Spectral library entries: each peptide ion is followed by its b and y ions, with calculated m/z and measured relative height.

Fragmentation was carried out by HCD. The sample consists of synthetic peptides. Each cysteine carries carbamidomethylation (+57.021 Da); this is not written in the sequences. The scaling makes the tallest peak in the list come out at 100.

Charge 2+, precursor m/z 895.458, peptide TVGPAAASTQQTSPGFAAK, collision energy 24
(147.113,6) [y1], (201.123,5) [b2],
(218.150,5) [y2], (258.145,5) [b3],
(289.187,11) [y3], (426.235,6) [b5],
(497.272,13) [b6], (568.309,9) [b7],
(590.330,36) [y6], (655.341,5) [b8],
(677.362,13) [y7], (766.889,49) [y16²⁺],
(778.409,14) [y8], (795.400,100) [y17²⁺],
(844.934,4) [y18²⁺], (884.447,5) [b10],
(906.468,14) [y9], (1012.506,6) [b11],
(1034.526,11) [y10], (1113.553,5) [b12],
(1135.574,17) [y11], (1200.585,6) [b13],
(1222.606,33) [y12], (1293.643,29) [y13],
(1364.680,12) [y14]

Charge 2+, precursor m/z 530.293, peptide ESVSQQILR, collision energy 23
(175.119,35) [y1], (217.082,14) [b2],
(288.203,43) [y2], (316.150,7) [b3],
(329.206,6) [y5²⁺], (372.722,30) [y6²⁺],
(401.287,33) [y3], (403.182,4) [b4],
(422.256,25) [y7²⁺], (465.772,5) [y8²⁺],
(529.346,66) [y4], (531.241,3) [b5],
(657.404,36) [y5], (659.299,2) [b6],
(744.436,100) [y6], (772.384,3) [b7],
(843.505,22) [y7], (885.468,2) [b8],
(930.537,3) [y8]

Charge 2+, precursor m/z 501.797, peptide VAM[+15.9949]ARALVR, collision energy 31
(171.113,23) [b2], (175.119,100) [y1],
(274.187,4) [y2], (318.148,5) [b3],
(343.227,14) [y6²⁺], (458.309,15) [y4],
(729.408,14) [b7], (828.476,31) [b8]

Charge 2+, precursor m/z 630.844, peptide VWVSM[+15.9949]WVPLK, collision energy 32
(147.113,14) [y1], (260.197,6) [y2],
(286.155,82) [b2], (357.250,100) [y3],
(385.223,6) [b3], (438.736,2) [y7²⁺],
(456.318,11) [y4], (472.255,2) [b4],
(581.310,2) [y9²⁺], (619.291,10) [b5],
(642.397,7) [y5], (789.433,6) [y6],
(805.370,5) [b6], (876.465,46) [y7],
(904.439,2) [b7], (975.533,50) [y8],
(1161.613,4) [y9]

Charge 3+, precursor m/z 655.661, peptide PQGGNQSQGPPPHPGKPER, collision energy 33
(175.119,18) [y1], (226.119,50) [b2],
(283.140,16) [b3], (342.195,15) [y6²⁺],
(507.778,19) [y9²⁺], (556.304,23) [y10²⁺],
(582.263,14) [b6], (683.383,100) [y6],
(692.360,17) [y13²⁺], (870.432,77) [y17²⁺],
(917.495,19) [y8], (934.462,17) [y18²⁺],
(1014.548,18) [y9]

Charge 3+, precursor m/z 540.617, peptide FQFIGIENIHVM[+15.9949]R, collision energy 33
(175.119,9) [y1], (276.134,100) [b2],
(279.644,5) [y4²⁺], (322.154,13) [y2],
(336.187,2) [y5²⁺], (393.208,6) [y6²⁺],
(421.223,19) [y3], (423.203,18) [b3],
(457.729,17) [y7²⁺], (514.271,12) [y8²⁺],
(536.287,1) [b4], (542.782,70) [y9²⁺],
(558.282,43) [y4], (593.308,1) [b5],
(599.324,27) [y10²⁺], (600.314,3) [b10²⁺],
(671.366,12) [y5], (672.858,22) [y11²⁺],
(706.392,1) [b6], (785.409,23) [y6],
(914.451,33) [y7], (1027.535,4) [y8],
(1084.557,37) [y9], (1197.641,2) [y10]

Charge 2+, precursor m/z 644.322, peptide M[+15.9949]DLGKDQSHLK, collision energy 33
(147.113,51) [y1], (260.197,53) [y2],
(263.070,88) [b2], (376.154,70) [b3],
(397.256,25) [y3], (456.749,19) [y8²⁺],
(484.288,17) [y4], (513.291,100) [y9²⁺],
(514.727,67) [b9²⁺], (570.804,9) [y10²⁺],
(571.269,25) [b10²⁺], (676.297,19) [b6],
(727.373,63) [y6], (855.468,19) [y7],
(891.388,18) [b8], (912.490,96) [y8],
(1025.574,27) [y9], (1028.447,19) [b9],
(1140.601,11) [y10]

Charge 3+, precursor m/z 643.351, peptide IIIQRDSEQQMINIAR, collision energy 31
(175.119,5) [y1], (227.175,17) [b2],
(246.156,3) [y2], (340.259,1) [b3],
(359.240,2) [y3], (473.283,17) [y4],
(478.264,4) [b8²⁺], (542.293,2) [b9²⁺],
(586.367,20) [y5], (606.323,5) [b10²⁺],
(624.419,1) [b5], (717.408,19) [y6],
(730.867,4) [y12²⁺], (794.897,16) [y13²⁺],
(845.466,12) [y7], (851.439,100) [y14²⁺],
(907.981,16) [y15²⁺], (955.521,9) [b8],
(973.525,3) [y8], (1083.579,5) [b9],
(1189.599,1) [y10], (1211.638,3) [b10]

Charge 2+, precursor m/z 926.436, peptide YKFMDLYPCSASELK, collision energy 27
(147.113,4) [y1], (260.197,7) [y2],
(292.166,28) [b2], (439.234,15) [b3],
(476.271,4) [y4], (547.309,1) [y5],
(570.274,7) [b4], (634.341,4) [y6],
(685.301,16) [b5], (794.371,2) [y7],
(798.385,19) [b6], (844.905,10) [y14²⁺],
(891.424,100) [y8], (961.449,42) [b7],
(1054.487,39) [y9], (1167.571,18) [y10],
(1282.598,18) [y11], (1413.639,17) [y12],
(1560.707,22) [y13], (1592.676,1) [b13]

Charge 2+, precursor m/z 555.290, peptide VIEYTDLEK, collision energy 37
(147.113,36) [y1], (213.160,98) [b2],
(276.155,58) [y2], (342.202,11) [b3],
(384.692,1) [y6²⁺], (389.239,78) [y3],
(504.266,53) [y4], (505.266,8) [b4],
(605.314,64) [y5], (606.313,13) [b5],
(768.377,64) [y6], (897.420,100) [y7],
(1010.504,17) [y8]

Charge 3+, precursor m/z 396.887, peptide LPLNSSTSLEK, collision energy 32
(147.113,65) [y1], (211.144,73) [b2],
(276.155,57) [y2], (324.228,14) [b3],
(389.239,37) [y3], (438.271,7) [b4],
(476.271,100) [y4], (577.319,38) [y5],
(865.426,16) [y8], (978.510,6) [y9]

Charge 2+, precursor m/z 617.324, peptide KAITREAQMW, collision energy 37
(200.139,11) [b2], (205.097,75) [y1],
(313.223,8) [b3], (336.138,18) [y2],
(385.730,8) [b7²⁺], (414.271,4) [b4],
(449.759,22) [b8²⁺], (515.279,8) [b9²⁺],
(570.372,8) [b5], (820.377,10) [y6],
(898.510,76) [b8], (921.425,55) [y7],
(1029.551,25) [b9], (1034.509,84) [y8],
(1105.546,100) [y9]